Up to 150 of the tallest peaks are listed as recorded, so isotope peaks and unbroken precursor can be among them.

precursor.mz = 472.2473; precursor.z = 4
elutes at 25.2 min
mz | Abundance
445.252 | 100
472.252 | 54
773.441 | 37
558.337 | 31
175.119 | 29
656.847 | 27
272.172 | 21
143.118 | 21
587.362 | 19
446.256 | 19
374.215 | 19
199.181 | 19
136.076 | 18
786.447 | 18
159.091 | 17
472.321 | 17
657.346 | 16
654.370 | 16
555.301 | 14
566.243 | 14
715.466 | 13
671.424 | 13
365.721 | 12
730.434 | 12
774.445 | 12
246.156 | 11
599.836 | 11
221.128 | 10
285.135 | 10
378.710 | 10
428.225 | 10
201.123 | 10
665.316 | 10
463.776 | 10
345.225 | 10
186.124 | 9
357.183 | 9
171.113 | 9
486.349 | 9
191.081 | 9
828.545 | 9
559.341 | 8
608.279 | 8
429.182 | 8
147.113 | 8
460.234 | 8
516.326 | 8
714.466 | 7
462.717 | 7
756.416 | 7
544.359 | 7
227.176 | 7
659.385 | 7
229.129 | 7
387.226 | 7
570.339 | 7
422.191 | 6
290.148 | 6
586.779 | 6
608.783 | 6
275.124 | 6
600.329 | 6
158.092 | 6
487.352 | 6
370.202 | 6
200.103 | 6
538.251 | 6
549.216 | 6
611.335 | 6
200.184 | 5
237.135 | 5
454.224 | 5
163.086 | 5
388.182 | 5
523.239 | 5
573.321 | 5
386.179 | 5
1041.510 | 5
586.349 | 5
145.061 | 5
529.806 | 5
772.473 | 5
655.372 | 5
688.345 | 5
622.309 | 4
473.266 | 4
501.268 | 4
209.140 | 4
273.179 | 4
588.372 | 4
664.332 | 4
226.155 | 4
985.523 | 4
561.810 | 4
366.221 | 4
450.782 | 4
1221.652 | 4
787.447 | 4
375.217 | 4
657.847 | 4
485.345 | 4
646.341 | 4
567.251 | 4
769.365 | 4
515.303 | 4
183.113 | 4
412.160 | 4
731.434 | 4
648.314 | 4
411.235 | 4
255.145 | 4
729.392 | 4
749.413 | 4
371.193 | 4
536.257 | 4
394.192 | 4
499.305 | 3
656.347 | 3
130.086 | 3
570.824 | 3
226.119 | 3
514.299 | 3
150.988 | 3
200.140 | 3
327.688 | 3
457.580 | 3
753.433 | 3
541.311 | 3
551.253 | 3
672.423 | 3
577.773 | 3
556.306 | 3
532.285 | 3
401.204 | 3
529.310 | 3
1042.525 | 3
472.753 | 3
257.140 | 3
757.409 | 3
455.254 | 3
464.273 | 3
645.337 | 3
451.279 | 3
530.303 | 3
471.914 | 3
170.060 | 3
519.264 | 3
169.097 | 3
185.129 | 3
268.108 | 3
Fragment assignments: 175.119 [y1 +R], 246.156 [y2 +A], 374.215 [y3 +Q], 445.252 [y4 +A], 558.337 [y5 +I], 671.424 [y6 +L], 786.447 [y7 +D], 529.806 [y10++ +SGK], 1221.652 [y11 +Y], 611.335 [y11++], 729.392 [y13++ +HV], 532.285 [y14+++ +H], 145.061 [b1 +[+43.0058]-T], 429.182 [b3 +FH], 566.243 [b4 +H], 665.316 [b5 +V], 608.279 [b10++], 158.092 [y1-NH3], 229.129 [y2-NH3], 357.183 [y3-NH3], 428.225 [y4-NH3], 541.311 [y5-NH3], 538.251 [a4], 388.182 [SGKD internal], 422.191 [FHH internal], 136.076 [Imm-Y], 375.217 [y3 isotope], 446.256 [y4 isotope], 530.303 [y10++ isotope], 559.341 [y5 isotope], 567.251 [b4 isotope], 608.783 [b10++ isotope], 672.423 [y6 isotope], 787.447 [y7 isotope]
Putative peptide: [+43.0058]-TFHHVYSGKDLIAQAR (confidence 90%)
Calculated mass: 1884.9595 Da
Backbone bonds with an ion: 13 of 15
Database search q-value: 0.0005
Residues whose order the peaks leave open: S7-K9

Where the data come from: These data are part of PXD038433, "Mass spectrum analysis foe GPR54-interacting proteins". Source species: Mus musculus. Sample conditions: strain: RAW264.7; material: macrophage cell line whole-cell lysate; time: 20 minutes; extract: anti-Gpr54 immunoprecipitation, on-bead tryptic digest. The protease here was trypsin. Precursors were fragmented using HCD; instrument: Q Exactive.